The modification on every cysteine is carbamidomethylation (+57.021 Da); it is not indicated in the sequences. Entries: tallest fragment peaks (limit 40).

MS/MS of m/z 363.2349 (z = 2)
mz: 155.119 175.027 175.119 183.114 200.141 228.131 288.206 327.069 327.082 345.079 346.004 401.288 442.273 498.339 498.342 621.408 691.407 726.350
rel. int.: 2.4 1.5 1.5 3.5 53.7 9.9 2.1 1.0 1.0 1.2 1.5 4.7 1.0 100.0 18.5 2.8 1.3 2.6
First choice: no confident match
Measured neutral mass: 724.455 Da

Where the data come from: Proteins were proteolysed with trypsin. Tandem mass spectra were obtained on Orbitrap Fusion.